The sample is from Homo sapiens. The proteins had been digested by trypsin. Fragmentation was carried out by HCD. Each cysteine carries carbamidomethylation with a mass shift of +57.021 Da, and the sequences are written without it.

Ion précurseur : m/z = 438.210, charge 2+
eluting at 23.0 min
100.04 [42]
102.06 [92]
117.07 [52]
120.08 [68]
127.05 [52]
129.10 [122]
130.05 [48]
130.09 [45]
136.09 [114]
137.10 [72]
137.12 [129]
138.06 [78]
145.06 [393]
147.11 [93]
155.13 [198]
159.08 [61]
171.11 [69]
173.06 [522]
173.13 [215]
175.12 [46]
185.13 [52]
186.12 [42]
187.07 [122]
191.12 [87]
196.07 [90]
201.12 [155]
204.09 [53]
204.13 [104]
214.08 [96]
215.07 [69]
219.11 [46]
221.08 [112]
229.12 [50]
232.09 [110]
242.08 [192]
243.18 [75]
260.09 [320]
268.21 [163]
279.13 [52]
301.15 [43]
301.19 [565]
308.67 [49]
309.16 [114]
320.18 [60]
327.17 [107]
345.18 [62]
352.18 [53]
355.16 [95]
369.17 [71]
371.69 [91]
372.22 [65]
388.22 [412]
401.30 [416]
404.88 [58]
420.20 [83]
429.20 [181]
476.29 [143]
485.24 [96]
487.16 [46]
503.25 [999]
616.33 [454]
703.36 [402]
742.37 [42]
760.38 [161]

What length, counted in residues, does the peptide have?
It has 9 residues.

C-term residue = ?
That is lysine (K).

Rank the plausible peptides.
N(+0.98)GSLDSPGK
Certainty: almost certain

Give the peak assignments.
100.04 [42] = n/a
102.06 [92] = n/a
117.07 [52] = n/a
120.08 [68] = n/a
127.05 [52] = n/a
129.10 [122] = y1-H2O
130.05 [48] = n/a
130.09 [45] = y1-NH3
136.09 [114] = n/a
137.10 [72] = n/a
137.12 [129] = n/a
138.06 [78] = n/a
145.06 [393] = a2
147.11 [93] = y1
155.13 [198] = n/a
159.08 [61] = n/a
171.11 [69] = n/a
173.06 [522] = b2
173.13 [215] = int(SL-CO)
175.12 [46] = n/a
185.13 [52] = n/a
186.12 [42] = y2-H2O
187.07 [122] = n/a
191.12 [87] = n/a
196.07 [90] = n/a
201.12 [155] = int(SL)
204.09 [53] = n/a
204.13 [104] = y2
214.08 [96] = n/a
215.07 [69] = n/a
219.11 [46] = n/a
221.08 [112] = n/a
229.12 [50] = int(LD)
232.09 [110] = a3
242.08 [192] = b3-H2O
243.18 [75] = n/a
260.09 [320] = b3
268.21 [163] = n/a
279.13 [52] = n/a
301.15 [43] = n/a
301.19 [565] = y3
308.67 [49] = y6(2+)
309.16 [114] = n/a
320.18 [60] = n/a
327.17 [107] = n/a
345.18 [62] = n/a
352.18 [53] = y7(2+)
355.16 [95] = b4-H2O
369.17 [71] = n/a
371.69 [91] = y8-H2O(2+)
372.22 [65] = n/a
388.22 [412] = y4
401.30 [416] = n/a
404.88 [58] = n/a
420.20 [83] = n/a
429.20 [181] = p-H2O(2+)
476.29 [143] = n/a
485.24 [96] = y5-H2O
487.16 [46] = n/a
503.25 [999] = y5
616.33 [454] = y6
703.36 [402] = y7
742.37 [42] = y8-H2O
760.38 [161] = y8

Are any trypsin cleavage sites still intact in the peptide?
It has none.

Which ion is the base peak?
m/z 503.25 = y5; the last 5 residues (DSPGK), charge 1+.